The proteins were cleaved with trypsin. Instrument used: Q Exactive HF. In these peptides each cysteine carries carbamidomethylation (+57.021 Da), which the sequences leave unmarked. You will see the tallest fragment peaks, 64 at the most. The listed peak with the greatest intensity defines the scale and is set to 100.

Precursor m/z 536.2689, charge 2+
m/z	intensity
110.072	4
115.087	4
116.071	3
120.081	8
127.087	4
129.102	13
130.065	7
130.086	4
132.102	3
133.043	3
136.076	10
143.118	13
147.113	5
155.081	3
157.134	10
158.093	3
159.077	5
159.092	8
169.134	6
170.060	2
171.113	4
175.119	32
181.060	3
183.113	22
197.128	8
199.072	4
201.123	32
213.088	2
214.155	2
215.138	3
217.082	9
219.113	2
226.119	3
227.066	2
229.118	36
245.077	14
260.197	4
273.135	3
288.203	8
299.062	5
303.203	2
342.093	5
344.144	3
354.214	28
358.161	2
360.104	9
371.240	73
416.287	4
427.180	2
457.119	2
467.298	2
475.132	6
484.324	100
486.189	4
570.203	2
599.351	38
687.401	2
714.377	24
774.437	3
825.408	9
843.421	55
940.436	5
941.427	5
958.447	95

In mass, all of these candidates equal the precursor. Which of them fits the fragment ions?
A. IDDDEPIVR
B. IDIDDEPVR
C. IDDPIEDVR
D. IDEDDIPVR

IDEDDIPVR, option D.

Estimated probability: 0.99
Matched peaks: 175.12 y1; 371.24 y3; 484.32 y4; 599.35 y5; 714.38 y6; 843.42 y7; 958.45 y8; 229.12 b2; 358.16 b3; 158.09 y1-NH3; 354.21 y3-NH3; 467.30 y4-NH3; 825.41 y7-H2O; 940.44 y8-H2O; 941.43 y8-NH3; 570.20 b5-H2O; 201.12 a2; 169.13 internal PV-CO; 197.13 internal PV; 217.08 internal DE-CO; 227.07 internal DE-H2O; 245.08 internal DE; 342.09 internal DED-H2O; 344.14 internal DDI; 360.10 internal DED; 475.13 internal DEDD